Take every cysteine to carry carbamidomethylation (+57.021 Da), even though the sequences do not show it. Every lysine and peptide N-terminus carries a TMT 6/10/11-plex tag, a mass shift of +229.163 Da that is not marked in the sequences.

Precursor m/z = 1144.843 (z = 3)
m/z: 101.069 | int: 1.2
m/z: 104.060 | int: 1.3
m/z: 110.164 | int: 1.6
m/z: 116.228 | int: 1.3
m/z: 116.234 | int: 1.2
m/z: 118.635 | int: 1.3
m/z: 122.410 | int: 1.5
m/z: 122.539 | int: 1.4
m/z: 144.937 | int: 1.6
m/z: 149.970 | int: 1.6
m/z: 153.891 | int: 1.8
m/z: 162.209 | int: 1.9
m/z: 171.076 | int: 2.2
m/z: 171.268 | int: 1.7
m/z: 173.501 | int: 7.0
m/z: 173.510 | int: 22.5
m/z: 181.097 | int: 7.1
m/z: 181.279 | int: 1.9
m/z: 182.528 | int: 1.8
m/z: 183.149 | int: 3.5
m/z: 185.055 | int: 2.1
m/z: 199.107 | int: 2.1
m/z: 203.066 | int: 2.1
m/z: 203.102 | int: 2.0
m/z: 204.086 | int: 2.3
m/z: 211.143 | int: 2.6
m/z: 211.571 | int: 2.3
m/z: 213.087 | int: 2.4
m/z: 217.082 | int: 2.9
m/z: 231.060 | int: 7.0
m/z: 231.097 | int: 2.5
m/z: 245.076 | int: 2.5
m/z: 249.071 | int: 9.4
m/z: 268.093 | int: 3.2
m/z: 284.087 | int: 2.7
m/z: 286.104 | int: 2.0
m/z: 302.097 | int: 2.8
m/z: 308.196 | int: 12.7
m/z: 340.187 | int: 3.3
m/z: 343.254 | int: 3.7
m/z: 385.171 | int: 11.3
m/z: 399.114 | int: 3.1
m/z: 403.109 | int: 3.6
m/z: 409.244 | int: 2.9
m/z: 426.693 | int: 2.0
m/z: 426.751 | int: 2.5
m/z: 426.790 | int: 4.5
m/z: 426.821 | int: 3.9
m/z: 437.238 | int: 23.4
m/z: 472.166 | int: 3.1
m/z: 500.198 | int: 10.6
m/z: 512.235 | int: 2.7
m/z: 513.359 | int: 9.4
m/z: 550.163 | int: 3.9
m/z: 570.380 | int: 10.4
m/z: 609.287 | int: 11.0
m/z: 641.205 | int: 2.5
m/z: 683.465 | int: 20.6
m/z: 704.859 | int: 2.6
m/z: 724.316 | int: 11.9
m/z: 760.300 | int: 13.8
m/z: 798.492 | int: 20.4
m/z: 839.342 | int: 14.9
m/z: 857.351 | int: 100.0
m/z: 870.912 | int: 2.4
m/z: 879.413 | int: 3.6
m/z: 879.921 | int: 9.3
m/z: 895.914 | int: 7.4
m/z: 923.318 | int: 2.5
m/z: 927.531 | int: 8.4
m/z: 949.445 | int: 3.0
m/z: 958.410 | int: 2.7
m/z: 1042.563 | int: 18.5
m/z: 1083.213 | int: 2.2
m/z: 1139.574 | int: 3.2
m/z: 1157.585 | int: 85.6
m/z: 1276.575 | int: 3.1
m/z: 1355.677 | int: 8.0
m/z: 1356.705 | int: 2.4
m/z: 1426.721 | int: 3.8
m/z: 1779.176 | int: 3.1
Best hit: LGLGIDEDDPTADDTSAAVTEEMPPLEGDDD
Confidence: fairly high, 90%
Other possibilities: -
Mods: only the fixed ones
Formula: C139[13C]4H223N32[15N]O62S
Calculated monoisotopic mass: 3431.5137 Da
Matched intensity: 75%
Bonds covered: 14 of 30
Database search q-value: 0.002
Observed mass: 3431.507 Da
Cleavage: one end was not made by the enzyme
Order not shown by the fragments: G2-L3, P10-T11, D13-M23, P25-L26, E27-D29
Fragment assignments:
857.35: y8
1157.59: b9
437.24: int(PPLE)
683.47: b5
798.49: b6
1042.56: b8
839.34: y8-H2O
760.30: y7
308.20: int(PPL)
385.17: int(DPTA)
609.29: int(PPLEGD)
500.20: int(PTADD)
570.38: b4
249.07: y2
513.36: b3
927.53: b7
1355.68: b11
181.10: int(PT-H2O)
231.06: y2-H2O
550.16: y5
1426.72: b12
343.25: b1
403.11: y4-H2O
183.15: int(PL-CO)
340.19: int(PLE)
1139.57: b9-H2O
217.08: int(DT)
302.10: int(ADD)
512.24: int(PLEGD)
211.14: int(PL)
245.08: int(DE)
231.10: int(TE)
213.09: int(DP)
199.11: int(PT)
203.10: int(TE-CO)

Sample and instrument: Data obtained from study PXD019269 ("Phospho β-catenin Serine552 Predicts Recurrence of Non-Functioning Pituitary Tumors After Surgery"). The sample was sourced from Homo sapiens. Phosphoproteomic comparison of non-functioning pituitary neuroendocrine tumours grouped as non-invasive/non-recurrent, invasive and recurrent, aiming to find phosphorylation markers of recurrence after surgery. Tumour lysates were pooled per subgroup, TMT 4-plex labelled, combined, fractionated into 12 fractions and each fraction run in duplicate. Experimental condition: material: pituitary tumour tissue; clinical group: non-functioning pituitary tumour; extract: TiO2 phosphopeptide enrichment; tmt channels: non-invasive/non-recurrent (126), invasive (127, 129), recurrent (130); fraction: bRPLC fraction 10. Protease: trypsin. MS2 spectra: HCD, acquired on LTQ Orbitrap.